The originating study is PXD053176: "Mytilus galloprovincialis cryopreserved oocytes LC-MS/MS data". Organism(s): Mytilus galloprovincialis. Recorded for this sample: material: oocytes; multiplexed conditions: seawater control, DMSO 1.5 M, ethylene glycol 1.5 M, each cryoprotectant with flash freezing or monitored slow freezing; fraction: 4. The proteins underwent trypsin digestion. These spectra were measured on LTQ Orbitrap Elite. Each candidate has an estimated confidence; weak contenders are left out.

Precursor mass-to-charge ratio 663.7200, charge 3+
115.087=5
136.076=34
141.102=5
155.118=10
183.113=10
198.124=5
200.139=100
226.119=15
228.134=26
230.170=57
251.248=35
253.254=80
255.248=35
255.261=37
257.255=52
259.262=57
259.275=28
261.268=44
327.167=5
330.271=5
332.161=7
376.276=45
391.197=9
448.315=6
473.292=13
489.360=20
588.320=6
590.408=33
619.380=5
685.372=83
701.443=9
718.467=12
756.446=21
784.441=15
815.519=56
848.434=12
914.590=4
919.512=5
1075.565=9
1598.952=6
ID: NLYPDK[TMT6plex]DVPQTLK[TMT6plex]
Match probability: 99%
Elemental formula: C85[13C]8H151N19[15N]2O26; Precursor mass error: +1.7 ppm; Share of listed intensity explained: 52%; Protein: Eukaryotic translation initiation factor 3 subunit E (MGAL_10B018328, A0A8B6E095); Neutral mass: 1988.138 Da
Fragment assignments: 200.139 = a2+, 685.372 = int(PDK[TMT6plex]D), 230.170 = whole tag, 815.519 = y5+, 376.276 = y1+, 136.076 = imm(Y), 590.408 = y3+, 228.134 = b2+, 489.360 = y2+, 784.441 = int(PDK[TMT6plex]DV), 718.467 = y4+, 391.197 = b3+, 1075.565 = b7+, 701.443 = y4-NH3+, 588.320 = int(DK[TMT6plex]D), 1598.952 = y10+, 327.167 = int(PQT), 914.590 = y6+